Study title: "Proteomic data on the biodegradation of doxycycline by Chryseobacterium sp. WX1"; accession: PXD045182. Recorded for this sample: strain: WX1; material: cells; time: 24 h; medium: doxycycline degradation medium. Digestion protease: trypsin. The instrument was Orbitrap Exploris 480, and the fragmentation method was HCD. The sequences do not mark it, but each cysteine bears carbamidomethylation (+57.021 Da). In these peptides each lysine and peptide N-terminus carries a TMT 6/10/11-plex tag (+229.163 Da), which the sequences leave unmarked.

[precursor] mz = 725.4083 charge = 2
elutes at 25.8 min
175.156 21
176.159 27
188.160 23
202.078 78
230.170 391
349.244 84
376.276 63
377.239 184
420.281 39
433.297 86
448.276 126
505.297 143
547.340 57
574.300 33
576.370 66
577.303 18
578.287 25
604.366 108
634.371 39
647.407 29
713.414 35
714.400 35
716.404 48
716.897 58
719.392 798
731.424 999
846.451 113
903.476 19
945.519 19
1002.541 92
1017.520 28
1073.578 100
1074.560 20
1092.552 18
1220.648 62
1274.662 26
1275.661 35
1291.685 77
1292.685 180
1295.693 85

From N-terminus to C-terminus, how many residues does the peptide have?
Length: 10 residues.

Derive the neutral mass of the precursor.
In daltons, 1448.802, from (m/z − 1.00728) × 2.

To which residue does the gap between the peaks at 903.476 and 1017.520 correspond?
The gap equals 114.044 and corresponds to asparagine (N), which has a residue mass of 114.043.

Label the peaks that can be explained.
376.28: y1 +K
433.30: y2 +G
547.34: y3 +N
634.37: y4 +S
731.42: y5 +P
846.45: y6 +D
945.52: y7 +V
1002.54: y8 +G
1073.58: y9 +A
377.24: b1 +F
448.28: b2 +A
505.30: b3 +G
604.37: b4 +V
719.39: b5 +D
903.48: b7 +PS
1017.52: b8 +N
713.41: y5-H2O
714.40: y5-NH3
349.24: a1
420.28: a2
576.37: a4
716.40: p-H2O^2+
716.90: p-NH3^2+
230.17: cleaved tag

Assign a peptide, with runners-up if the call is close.
FAGVDPSNGK
P(correct): 99%